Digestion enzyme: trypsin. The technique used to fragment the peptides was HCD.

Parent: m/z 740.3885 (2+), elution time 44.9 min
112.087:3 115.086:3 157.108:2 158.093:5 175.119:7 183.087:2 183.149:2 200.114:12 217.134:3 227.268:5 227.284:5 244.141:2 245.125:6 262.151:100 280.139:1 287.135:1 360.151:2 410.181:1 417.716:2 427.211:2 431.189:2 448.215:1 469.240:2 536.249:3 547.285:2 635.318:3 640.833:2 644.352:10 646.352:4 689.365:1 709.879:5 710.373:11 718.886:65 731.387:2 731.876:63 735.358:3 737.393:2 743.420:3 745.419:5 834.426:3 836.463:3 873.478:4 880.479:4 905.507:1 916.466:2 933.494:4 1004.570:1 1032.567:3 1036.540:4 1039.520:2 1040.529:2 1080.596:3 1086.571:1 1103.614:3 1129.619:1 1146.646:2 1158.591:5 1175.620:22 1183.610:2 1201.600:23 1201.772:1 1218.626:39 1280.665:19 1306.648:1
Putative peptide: [+43.0058]-RPFYQVVVADSR 0.85
Modifications: carbamylation on the N-terminus; Chemical formula: C66H102N20O19; Theoretical neutral mass: 1478.7630 Da; Observed mass: 1478.762 Da; Residues whose order the peaks leave open: A9-D10
Fragment assignments: [(112.087, "imm R-NH3"), (157.108, "y1-H2O+"), (158.093, "y1-NH3+"), (175.119, "y1+"), (200.114, "b1+"), (244.141, "y2-H2O+"), (245.125, "y2-NH3+"), (262.151, "y2+"), (280.139, "b2-NH3+"), (360.151, "y3-NH3+"), (417.716, "b6++"), (427.211, "b3-NH3+"), (431.189, "y4-NH3+"), (448.215, "y4+"), (536.249, "int PFYQ"), (547.285, "y5+"), (635.318, "int PFYQV"), (640.833, "y11++"), (646.352, "y6+"), (731.387, "precursor-H2O++"), (731.876, "precursor-NH3++"), (735.358, "b5+"), (745.419, "y7+"), (834.426, "b6+"), (873.478, "y8+"), (916.466, "b7-NH3+"), (933.494, "b7+"), (1004.570, "a8+"), (1032.567, "b8+"), (1036.540, "y9+"), (1086.571, "b9-NH3+"), (1183.610, "y10+"), (1201.600, "b10-NH3+"), (1218.626, "b10+"), (1280.665, "y11+")]